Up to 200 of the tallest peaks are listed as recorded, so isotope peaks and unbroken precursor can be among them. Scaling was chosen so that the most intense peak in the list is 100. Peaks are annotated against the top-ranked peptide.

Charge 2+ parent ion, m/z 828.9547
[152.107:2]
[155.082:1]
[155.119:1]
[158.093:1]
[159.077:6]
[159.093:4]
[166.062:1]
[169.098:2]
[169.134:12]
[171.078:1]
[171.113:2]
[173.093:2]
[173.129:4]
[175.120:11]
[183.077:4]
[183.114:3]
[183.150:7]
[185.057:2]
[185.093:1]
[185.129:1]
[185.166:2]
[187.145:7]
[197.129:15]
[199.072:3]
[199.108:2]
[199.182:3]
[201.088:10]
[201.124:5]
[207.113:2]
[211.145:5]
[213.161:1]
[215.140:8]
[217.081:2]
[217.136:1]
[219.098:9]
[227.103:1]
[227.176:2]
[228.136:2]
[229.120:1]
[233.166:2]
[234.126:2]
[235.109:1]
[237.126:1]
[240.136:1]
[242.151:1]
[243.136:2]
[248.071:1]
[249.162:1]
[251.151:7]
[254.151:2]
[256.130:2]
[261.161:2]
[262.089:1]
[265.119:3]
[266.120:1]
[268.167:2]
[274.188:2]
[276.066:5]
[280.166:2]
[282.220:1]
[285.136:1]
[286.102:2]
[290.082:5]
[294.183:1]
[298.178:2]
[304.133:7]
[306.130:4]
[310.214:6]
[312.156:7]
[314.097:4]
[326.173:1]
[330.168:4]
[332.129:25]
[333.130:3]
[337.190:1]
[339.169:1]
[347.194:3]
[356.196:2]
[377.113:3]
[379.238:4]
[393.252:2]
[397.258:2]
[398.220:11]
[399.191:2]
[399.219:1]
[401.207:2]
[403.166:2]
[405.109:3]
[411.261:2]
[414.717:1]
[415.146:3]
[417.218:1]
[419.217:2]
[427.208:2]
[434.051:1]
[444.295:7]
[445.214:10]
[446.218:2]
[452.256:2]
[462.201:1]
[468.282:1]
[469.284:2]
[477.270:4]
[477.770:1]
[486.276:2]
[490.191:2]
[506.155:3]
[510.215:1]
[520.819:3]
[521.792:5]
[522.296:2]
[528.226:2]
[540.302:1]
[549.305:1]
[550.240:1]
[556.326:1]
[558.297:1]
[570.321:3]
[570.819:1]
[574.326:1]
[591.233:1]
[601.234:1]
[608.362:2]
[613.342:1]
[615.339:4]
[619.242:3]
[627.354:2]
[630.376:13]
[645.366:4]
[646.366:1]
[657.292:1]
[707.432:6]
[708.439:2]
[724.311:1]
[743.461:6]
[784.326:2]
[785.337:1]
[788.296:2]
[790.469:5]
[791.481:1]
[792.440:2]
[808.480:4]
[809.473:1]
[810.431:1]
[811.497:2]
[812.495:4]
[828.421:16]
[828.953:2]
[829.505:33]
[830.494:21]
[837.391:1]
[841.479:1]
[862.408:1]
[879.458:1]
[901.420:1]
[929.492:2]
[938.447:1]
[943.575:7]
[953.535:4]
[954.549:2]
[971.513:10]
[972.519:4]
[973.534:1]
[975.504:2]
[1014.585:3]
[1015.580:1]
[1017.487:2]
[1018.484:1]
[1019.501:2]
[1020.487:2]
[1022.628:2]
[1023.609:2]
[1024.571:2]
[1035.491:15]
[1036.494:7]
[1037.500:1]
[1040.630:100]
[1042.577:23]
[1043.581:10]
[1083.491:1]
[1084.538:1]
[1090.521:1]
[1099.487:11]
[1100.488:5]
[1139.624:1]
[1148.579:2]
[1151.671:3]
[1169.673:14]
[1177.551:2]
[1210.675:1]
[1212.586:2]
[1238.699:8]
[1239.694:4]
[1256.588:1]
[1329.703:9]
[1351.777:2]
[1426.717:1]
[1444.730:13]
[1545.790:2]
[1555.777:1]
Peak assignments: 201.088 is y2-H2O, 219.098 is y2, 251.151 is b2, 306.130 is y3, 398.220 is b3, 401.207 is y4-H2O, 419.217 is y4, 477.270 is b4-H2O, 486.276 is b8++, 521.792 is b9++, 522.296 is b9++ isotope, 570.321 is b10++, 570.819 is b10++ isotope, 608.362 is b5, 615.339 is y6, 707.432 is b6, 708.439 is b6 isotope, 790.469 is b7-H2O, 808.480 is b7, 828.953 is p++, 953.535 is b8-H2O, 1014.585 is a9, 1015.580 is a9 isotope, 1024.571 is b9-H2O, 1042.577 is b9, 1043.581 is b9 isotope, 1139.624 is b10, 1238.699 is b11, 1239.694 is b11 isotope, 1351.777 is b12
Potential peptides:
#1 IHFPLVTYAPVISAE [near certain]
Mods: none
Monoisotopic mass: 1655.8923 Da
Share of listed intensity explained: 18%
Peptide ends: one end was not made by the enzyme

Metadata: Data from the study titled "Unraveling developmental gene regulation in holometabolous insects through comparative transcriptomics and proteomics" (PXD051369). The sample originates from Bombyx mori. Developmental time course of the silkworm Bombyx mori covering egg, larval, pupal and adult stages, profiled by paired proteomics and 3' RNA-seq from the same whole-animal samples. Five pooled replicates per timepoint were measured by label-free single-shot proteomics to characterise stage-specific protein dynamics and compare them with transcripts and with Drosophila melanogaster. Sample conditions: material: whole animal; time: pupa, day 3 post-pupation; stage: pupa. Digested with trypsin. Recorded with HCD fragmentation (instrument: Orbitrap Exploris 480).